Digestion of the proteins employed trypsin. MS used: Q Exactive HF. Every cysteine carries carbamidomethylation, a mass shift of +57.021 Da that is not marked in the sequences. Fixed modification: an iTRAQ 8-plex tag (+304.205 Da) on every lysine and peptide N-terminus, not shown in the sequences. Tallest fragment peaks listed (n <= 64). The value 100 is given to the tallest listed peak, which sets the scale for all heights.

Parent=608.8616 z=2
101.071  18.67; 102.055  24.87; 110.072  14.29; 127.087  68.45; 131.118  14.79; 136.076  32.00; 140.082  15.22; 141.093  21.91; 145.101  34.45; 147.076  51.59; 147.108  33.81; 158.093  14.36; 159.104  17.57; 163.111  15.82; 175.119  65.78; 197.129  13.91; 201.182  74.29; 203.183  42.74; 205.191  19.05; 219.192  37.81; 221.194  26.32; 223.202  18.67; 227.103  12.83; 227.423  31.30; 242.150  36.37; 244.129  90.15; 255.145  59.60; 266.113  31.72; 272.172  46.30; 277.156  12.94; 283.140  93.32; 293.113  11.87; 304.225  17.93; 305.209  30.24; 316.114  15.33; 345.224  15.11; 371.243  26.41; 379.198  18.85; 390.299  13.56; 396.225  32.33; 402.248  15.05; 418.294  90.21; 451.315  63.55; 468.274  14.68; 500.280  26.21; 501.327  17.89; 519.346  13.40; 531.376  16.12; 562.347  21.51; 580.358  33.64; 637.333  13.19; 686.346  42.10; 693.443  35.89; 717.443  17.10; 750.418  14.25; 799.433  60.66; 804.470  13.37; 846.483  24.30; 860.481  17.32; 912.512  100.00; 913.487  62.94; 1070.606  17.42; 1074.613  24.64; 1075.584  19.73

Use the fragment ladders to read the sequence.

Taking the precursor at m/z 608.8616 with its charge of 2+, we get a neutral mass of 1215.709 Da.

From the C-terminus, the y series, with water plus one proton (19.018) as its origin:
y1 175.119: +156.101 = R
y2 272.172: +97.053 = P
y3 371.243: +99.071 = V
y4 500.280: +129.037 = E
y ion 686.346: +186.066 = tentatively W, or A + D, or E + G, order unknown
y ion 799.433: +113.087 = L/I
Beyond the last y ion, up to the whole peptide (MH+): 417.28 = L/I with the terminal +304.21

Reading the b ions from the N-terminus, with a proton (1.007) as the start:
b1 418.294: +417.287 = L/I with the terminal +304.21
b2 531.376: +113.082 = L/I
b ion 717.443: +186.067 = tentatively W, or A + D, or E + G, order unknown
b ion 846.483: +129.040 = E
Mass difference, last b ion to MH+ minus H2O: 352.22 = an unresolved gap

So far the sequence reads LL[gap 186.067]EVPR, with masses in place of the unread parts. L is written for L/I.

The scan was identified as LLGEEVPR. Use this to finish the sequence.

- GE: calculated 186.064, observed 186.067
The peptide's calculated mass is 1215.713 Da.

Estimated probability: 0.99
Matched peaks: 418.294 b1; 175.119 y1; 799.433 y7; 255.145 y2-NH3; 272.172 y2; 686.346 y6; 371.243 y3; 500.280 y4; 102.055 Imm-E; 846.483 b5; 717.443 b4; 531.376 b2; 316.114 internal GEE; 158.093 y1-NH3; 390.299 a1